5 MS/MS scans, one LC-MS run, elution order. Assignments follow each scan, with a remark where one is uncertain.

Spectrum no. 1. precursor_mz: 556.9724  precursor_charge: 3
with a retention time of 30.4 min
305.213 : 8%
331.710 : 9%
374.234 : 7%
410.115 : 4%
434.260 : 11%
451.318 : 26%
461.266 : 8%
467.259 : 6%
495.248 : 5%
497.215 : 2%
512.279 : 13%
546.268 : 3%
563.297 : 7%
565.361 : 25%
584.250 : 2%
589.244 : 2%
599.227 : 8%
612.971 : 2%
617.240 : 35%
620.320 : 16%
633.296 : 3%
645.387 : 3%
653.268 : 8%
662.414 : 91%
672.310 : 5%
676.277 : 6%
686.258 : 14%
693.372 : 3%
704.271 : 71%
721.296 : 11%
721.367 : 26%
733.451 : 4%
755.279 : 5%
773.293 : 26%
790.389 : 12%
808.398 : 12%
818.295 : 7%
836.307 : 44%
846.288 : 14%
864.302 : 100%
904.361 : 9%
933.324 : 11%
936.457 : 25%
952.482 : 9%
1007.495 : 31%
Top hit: [TMTpro]-EEGTSQAPNK[TMTpro]
Confidence: 99%
Alternatives: none in contention
Error: -1.3 ppm
Species: Homo sapiens
Ion assignments: {"662.414": "y3", "1007.495": "b7", "451.318": "y1", "721.367": "b4", "936.457": "b6", "565.361": "y2", "620.320": "b3", "790.389": "b5-H2O", "808.398": "b5", "434.260": "b1", "331.710": "y3 2+", "305.213": "cleaved tag", "563.297": "b2", "733.451": "y4", "645.387": "y3-NH3", "693.372": "a4"}

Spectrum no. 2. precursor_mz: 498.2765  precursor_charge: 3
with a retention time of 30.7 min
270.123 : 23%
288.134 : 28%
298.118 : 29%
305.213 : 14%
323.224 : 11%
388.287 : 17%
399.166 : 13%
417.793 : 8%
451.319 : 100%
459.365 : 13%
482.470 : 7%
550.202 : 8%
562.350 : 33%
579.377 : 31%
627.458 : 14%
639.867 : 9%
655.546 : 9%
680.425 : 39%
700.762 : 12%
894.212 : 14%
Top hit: no peptide assigned

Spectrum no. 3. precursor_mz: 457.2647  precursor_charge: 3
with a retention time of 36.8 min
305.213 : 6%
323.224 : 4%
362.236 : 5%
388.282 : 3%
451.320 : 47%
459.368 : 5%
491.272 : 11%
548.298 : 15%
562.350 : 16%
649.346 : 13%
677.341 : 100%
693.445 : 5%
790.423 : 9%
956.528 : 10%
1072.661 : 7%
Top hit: [TMTpro]-GEGEIEK[TMTpro]
Confidence: 90%
Alternatives: none in contention
Error: -1.7 ppm
Species: Homo sapiens
Ion assignments: {"677.341": "b4", "451.320": "y1", "562.350": "y2-H2O", "548.298": "b3", "649.346": "a4", "491.272": "b2", "790.423": "b5", "305.213": "cleaved tag", "362.236": "b1", "693.445": "y3"}

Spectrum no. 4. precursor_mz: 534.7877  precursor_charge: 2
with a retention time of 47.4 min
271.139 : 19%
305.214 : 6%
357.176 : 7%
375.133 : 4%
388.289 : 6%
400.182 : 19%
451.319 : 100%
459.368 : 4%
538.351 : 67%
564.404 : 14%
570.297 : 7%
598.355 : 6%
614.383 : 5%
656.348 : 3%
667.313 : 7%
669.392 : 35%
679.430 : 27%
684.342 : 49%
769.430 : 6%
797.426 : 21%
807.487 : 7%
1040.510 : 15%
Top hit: [Acetyl]-NSGVAM[Oxidation]K[TMTpro]
Confidence: 50%
Alternatives: something unlisted, probability 50%
Ion assignments: {"451.319": "y1", "669.392": "y3", "400.182": "b4", "598.355": "y2", "305.214": "cleaved tag"}

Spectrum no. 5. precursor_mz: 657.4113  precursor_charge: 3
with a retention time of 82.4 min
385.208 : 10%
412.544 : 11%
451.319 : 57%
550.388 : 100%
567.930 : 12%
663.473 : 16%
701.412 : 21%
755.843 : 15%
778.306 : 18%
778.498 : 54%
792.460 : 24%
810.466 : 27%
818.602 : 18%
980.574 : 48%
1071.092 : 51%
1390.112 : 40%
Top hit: [TMTpro]-VFSATLGLVDIVK[TMTpro]
Confidence: 98%
Alternatives: none in contention
Error: +0.6 ppm
Species: Homo sapiens
Ion assignments: {"550.388": "y2", "451.319": "y1", "778.498": "y4", "980.574": "b7", "810.466": "b5", "792.460": "b5-H2O", "663.473": "y3", "385.208": "int GLVD"}

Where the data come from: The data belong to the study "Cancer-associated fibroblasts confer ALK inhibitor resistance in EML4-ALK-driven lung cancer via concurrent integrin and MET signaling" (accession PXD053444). Source organism: Homo sapiens. Urea lysis, reduction/alkylation, Lys-C digestion, TMTpro 16-plex labelling, pooling, high-pH reversed-phase fractionation into 24 concatenated fractions; nanoLC C18 120-min gradient, Q Exactive HF-X, top-20 DDA.